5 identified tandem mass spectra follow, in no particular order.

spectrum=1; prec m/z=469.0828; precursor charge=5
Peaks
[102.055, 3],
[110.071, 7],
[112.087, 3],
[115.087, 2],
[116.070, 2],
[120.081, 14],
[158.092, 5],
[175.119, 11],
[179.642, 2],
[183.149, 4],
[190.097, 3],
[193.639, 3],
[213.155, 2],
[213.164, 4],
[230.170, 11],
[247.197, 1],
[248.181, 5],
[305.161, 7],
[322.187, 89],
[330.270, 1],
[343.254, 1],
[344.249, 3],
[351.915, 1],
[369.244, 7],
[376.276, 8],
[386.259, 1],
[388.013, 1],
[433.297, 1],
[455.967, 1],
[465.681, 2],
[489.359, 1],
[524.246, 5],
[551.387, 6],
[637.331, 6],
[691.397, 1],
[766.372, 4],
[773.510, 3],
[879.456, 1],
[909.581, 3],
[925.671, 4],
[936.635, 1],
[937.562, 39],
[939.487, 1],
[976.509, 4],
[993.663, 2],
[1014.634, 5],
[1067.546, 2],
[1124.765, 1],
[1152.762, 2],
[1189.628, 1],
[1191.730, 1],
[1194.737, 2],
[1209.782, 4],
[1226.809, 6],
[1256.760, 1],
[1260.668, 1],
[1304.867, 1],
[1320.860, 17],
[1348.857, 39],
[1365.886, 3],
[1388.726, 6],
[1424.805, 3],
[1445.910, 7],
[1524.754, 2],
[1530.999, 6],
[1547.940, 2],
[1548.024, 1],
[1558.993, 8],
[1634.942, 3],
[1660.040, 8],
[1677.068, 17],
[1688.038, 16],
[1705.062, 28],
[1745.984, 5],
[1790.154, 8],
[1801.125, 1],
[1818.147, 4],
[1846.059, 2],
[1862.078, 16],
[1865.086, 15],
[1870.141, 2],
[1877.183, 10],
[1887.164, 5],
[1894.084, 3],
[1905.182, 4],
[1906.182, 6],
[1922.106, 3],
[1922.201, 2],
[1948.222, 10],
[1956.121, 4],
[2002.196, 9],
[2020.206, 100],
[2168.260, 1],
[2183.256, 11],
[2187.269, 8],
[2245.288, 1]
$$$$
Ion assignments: 175.119: y1 +R, 322.187: y2 +F, 524.246: y4 +SD, 637.331: y5 +L, 766.372: y6 +E, 879.456: y7 +L, 976.509: y8 +P, 1189.628: y10 +GR, 1260.668: y11 +A, 1388.726: y13 +GA, 1745.984: y14 +K(+229.16), 1956.121: y16 +PI, 193.639: b1 2+ +(+229.16)-R, 1152.762: b7, 1209.782: b8 +G, 1365.886: b9 +R, 455.967: b9 3+, 1705.062: b12 +PLE, 1818.147: b13 +L, 909.581: b13 2+, 1905.182: b14 +S, 2020.206: b15 +D, 158.092: y1-NH3, 305.161: y2-NH3, 936.635: b4-NH3, 993.663: b5-NH3, 1348.857: b9-NH3, 1445.910: b10-NH3, 1558.993: b11-NH3, 1688.038: b12-NH3, 1801.125: b13-NH3, 1887.164: b14-H2O, 2002.196: b15-H2O, 1124.765: a7, 1677.068: a12, 1790.154: a13, 1877.183: a14, 465.681: p-NH3 5+, 102.055: E immonium, 112.087: R-NH3 immonium, 120.081: F immonium, 230.170: tag ion, 1906.182: b14 13C
Leading candidate: (+229.16)-RPIK(+229.16)GAAGRPLELSDFR
Conf.: very high
Next best: -
Chemical formula: C99[13C]8H179N29[15N]2O27 | Matched intensity: 65% | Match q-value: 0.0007 | Protein's organism: Homo sapiens

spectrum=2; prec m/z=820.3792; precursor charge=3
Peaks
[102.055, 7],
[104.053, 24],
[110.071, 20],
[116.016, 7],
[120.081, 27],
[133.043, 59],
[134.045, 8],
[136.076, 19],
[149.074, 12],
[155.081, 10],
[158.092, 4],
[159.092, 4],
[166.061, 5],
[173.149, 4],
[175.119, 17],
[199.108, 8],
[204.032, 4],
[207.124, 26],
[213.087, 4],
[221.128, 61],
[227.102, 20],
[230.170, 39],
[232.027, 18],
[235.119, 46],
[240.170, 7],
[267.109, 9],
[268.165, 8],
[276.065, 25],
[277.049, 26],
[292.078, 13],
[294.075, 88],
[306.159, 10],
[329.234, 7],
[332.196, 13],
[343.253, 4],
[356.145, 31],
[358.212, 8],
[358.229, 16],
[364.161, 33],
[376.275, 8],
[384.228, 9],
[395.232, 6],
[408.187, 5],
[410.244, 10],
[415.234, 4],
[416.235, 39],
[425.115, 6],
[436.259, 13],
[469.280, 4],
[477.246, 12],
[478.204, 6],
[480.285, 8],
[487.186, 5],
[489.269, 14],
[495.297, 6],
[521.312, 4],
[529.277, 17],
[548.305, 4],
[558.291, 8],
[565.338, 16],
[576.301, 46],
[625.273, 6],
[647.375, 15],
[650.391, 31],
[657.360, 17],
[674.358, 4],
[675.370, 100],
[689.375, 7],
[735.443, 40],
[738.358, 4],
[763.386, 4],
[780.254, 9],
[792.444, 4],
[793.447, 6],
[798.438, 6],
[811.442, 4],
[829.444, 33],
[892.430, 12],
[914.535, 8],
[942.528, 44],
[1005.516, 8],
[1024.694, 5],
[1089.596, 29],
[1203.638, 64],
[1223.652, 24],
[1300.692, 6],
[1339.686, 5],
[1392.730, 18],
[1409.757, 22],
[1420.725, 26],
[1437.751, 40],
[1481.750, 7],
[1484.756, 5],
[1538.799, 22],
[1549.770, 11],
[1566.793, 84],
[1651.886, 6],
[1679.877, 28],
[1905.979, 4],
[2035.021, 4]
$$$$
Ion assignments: 134.045: y1 +D, 294.075: y2 +C(+57.02), 425.115: y3 +M, 780.254: y6 +PEE, 358.229: b1 +(+229.16)-Q, 489.269: b2 +M, 576.301: b3 +S, 675.370: b4 +V, 829.444: b6 +PG, 942.528: b7 +I, 1089.596: b8 +F, 1203.638: b9 +N, 1300.692: b10 +P, 1437.751: b11 +H, 1566.793: b12 +E, 1679.877: b13 +I, 1905.979: b15 +PE, 2035.021: b16 +E, 276.065: y2-H2O, 558.291: b3-H2O, 657.360: b4-H2O, 1420.725: b11-NH3, 1549.770: b12-NH3, 548.305: a3, 647.375: a4, 914.535: a7, 1409.757: a11, 1538.799: a12, 1651.886: a13, 155.081: int PG, 199.108: int PE-CO, 207.124: int PH-CO, 227.102: int PE, 235.119: int PH, 267.109: int HE, 268.165: int PGI, 292.078: int MC(+57.02), 356.145: int PEE, 364.161: int PHE, 415.234: int PGIF, 477.246: int PHEI, 478.204: int NPHE, 487.186: int PEEM, 529.277: int PGIFN, 102.055: E immonium, 104.053: M immonium, 110.071: H immonium, 120.081: F immonium, 133.043: C(cam) immonium, 230.170: tag ion
Leading candidate: (+229.16)-QMSVPGIFNPHEIPEEMC(+57.02)D
Conf.: very high
Next best: -
Chemical formula: C103[13C]4H164N25[15N]O34S3 | Matched intensity: 68% | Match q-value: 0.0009 | Protein's organism: Homo sapiens

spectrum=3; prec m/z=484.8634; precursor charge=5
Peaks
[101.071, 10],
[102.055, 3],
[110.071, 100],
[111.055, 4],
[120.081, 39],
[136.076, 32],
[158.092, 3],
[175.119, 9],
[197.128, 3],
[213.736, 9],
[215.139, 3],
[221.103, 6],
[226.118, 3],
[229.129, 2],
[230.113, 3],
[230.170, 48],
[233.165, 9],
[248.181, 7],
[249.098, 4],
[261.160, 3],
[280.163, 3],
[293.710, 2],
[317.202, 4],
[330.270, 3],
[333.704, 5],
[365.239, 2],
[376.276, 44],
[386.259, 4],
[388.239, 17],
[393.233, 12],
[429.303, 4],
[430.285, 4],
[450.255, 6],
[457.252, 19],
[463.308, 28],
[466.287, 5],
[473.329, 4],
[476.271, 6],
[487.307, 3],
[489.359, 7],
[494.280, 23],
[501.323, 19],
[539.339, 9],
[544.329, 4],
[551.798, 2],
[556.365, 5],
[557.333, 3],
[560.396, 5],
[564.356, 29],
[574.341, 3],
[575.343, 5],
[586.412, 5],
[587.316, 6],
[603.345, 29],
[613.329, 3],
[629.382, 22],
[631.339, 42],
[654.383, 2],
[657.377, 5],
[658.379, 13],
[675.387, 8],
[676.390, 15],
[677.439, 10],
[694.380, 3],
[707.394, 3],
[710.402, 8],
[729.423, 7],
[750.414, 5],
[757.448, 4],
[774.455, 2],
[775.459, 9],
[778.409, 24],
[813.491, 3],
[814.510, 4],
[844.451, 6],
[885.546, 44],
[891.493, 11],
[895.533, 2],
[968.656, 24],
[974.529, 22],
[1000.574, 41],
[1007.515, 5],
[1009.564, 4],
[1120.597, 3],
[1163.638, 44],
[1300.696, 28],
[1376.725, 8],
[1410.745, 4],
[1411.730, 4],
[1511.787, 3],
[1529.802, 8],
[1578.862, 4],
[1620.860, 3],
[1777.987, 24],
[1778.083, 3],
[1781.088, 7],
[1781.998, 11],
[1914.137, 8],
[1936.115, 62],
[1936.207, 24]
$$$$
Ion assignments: 175.119: y1 +R, 457.252: y4 +PQG, 229.129: y4 2+, 814.510: y5 +K(+229.16), 885.546: y6 +A, 1000.574: y7 +D, 1163.638: y8 +Y, 1300.696: y9 +H, 1529.802: y11 +TQ, 393.233: b1 +(+229.16)-Y, 494.280: b2 +T, 631.339: b3 +H, 778.409: b4 +F, 891.493: b5 +L, 1120.597: b7 +TQ, 158.092: y1-NH3, 1410.745: y10-H2O, 1411.730: y10-NH3, 1511.787: y11-H2O, 476.271: b2-H2O, 613.329: b3-H2O, 974.529: b6-H2O, 551.798: b7-H2O 2+, 365.239: a1, 466.287: a2, 603.345: a3, 750.414: a4, 197.128: int LT-H2O, 215.139: int LT, 226.118: int PQ, 230.113: int TQ, 233.165: int FL-CO, 261.160: int FL, 429.303: int AK(+229.16), 544.329: int DAK(+229.16), 707.394: int YDAK(+229.16), 101.071: Q immonium, 110.071: H immonium, 120.081: F immonium, 136.076: Y immonium, 230.170: tag ion
Leading candidate: (+229.16)-YTHFLTQHYDAK(+229.16)PQGR
Conf.: very high
Next best: -
Chemical formula: C105[13C]8H168N28[15N]2O29 | Matched intensity: 54% | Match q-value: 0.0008 | Protein's organism: Homo sapiens

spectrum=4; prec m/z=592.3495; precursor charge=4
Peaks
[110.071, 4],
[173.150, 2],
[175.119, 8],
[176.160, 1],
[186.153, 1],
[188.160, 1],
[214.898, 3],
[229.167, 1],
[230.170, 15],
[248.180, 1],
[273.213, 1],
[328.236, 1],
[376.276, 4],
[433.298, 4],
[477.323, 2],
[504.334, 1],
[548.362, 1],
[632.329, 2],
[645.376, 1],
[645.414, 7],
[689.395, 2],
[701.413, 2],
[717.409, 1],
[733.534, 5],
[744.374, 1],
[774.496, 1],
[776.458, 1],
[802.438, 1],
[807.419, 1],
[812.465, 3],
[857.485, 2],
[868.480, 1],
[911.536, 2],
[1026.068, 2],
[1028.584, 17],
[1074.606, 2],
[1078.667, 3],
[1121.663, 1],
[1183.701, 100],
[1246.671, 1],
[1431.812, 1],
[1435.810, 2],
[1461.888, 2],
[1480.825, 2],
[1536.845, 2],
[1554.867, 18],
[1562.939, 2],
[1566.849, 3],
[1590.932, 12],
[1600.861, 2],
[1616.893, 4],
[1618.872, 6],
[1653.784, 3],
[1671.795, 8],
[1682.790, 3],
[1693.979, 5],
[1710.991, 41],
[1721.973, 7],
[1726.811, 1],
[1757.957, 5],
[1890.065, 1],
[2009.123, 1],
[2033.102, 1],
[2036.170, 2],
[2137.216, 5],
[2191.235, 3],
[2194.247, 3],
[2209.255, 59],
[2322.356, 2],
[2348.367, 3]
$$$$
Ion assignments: 376.276: y1 +K(+229.16), 477.323: y2 +T, 548.362: y3 +A, 645.414: y4 +P, 776.458: y5 +M, 2036.170: y12, 1461.888: b7, 1590.932: b8 +E, 1721.973: b9 +M, 1890.065: b11 +PA, 1562.939: a8, 1693.979: a9, 1183.701: p 2+, 230.170: tag ion
Leading candidate: (+229.16)-TSEAK(+229.16)K(+229.16)EEMPATK(+229.16)
Conf.: high
Next best: -
Chemical formula: C92[13C]16H184N20[15N]4O31S | Matched intensity: 38% | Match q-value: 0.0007 | Protein's organism: Homo sapiens

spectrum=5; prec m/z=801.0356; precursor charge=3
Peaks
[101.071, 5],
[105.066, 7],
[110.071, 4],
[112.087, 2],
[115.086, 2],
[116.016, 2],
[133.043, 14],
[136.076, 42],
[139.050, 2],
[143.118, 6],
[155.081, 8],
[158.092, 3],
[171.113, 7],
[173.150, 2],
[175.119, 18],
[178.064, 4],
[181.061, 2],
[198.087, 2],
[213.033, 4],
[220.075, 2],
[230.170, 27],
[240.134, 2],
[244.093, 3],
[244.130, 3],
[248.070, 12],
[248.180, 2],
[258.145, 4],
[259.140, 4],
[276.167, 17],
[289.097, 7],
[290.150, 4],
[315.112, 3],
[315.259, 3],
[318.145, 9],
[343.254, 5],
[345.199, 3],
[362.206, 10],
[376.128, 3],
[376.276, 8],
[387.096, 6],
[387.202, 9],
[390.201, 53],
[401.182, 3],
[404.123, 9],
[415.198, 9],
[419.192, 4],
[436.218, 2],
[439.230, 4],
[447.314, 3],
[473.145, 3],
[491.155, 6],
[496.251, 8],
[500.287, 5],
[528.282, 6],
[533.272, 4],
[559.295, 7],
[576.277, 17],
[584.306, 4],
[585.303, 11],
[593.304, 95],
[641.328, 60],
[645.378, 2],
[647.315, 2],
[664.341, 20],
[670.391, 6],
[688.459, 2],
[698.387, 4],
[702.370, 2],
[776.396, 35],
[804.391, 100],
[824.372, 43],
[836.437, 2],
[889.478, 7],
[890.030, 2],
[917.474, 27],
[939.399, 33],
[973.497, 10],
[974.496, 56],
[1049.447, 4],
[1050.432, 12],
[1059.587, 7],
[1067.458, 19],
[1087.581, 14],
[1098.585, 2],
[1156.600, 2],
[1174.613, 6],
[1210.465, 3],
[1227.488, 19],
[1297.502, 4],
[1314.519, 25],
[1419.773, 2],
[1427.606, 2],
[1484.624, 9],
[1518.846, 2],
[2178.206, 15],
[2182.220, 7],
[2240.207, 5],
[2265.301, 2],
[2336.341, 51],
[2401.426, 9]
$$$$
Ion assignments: 175.119: y1 +R, 276.167: y2 +T, 439.230: y3 +Y, 496.251: y4 +G, 593.304: y5 +P, 664.341: y6 +A, 824.372: y7 +C(+57.02), 939.399: y8 +D, 1067.458: y9 +Q, 1227.488: y10 +C(+57.02), 1314.519: y11 +S, 1427.606: y12 +L, 1484.624: y13 +G, 390.201: b1 +(+229.16)-C(+57.02), 584.306: b3 +PP, 641.328: b4 +G, 804.391: b5 +Y, 917.474: b6 +I, 974.496: b7 +G, 1087.581: b8 +L, 1174.613: b9 +S, 158.092: y1-NH3, 259.140: y2-NH3, 576.277: y5-NH3, 647.315: y6-NH3, 1049.447: y9-H2O, 1050.432: y9-NH3, 1210.465: y10-NH3, 1297.502: y11-NH3, 1156.600: b9-H2O, 362.206: a1, 776.396: a5, 889.478: a6, 1059.587: a8, 143.118: int IG-CO, 155.081: int PG, 171.113: int IG, 220.075: int SC(+57.02)-CO, 240.134: int GLS-H2O, 244.093: int QD, 248.070: int SC(+57.02), 258.145: int GLS, 289.097: int C(+57.02)Q, 318.145: int PGY, 376.128: int SC(+57.02)Q, 404.123: int C(+57.02)QD, 415.198: int PPGY, 419.192: int PGYT, 491.155: int SC(+57.02)QD, 528.282: int PPGYI, 585.303: int PPGYIG, 101.071: Q immonium, 112.087: R-NH3 immonium, 133.043: C(cam) immonium, 136.076: Y immonium, 230.170: tag ion
Leading candidate: (+229.16)-C(+57.02)PPGYIGLSC(+57.02)QDC(+57.02)APGYTR
Conf.: very high
Next best: -
Chemical formula: C99[13C]4H158N27[15N]O32S3 | Matched intensity: 81% | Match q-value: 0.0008 | Protein's organism: Homo sapiens

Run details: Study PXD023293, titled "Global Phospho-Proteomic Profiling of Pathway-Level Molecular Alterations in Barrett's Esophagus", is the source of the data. Species of origin: Homo sapiens. Digested with trypsin. MS used: Q Exactive HF-X. Note that fragments of known charge are reported as if singly charged.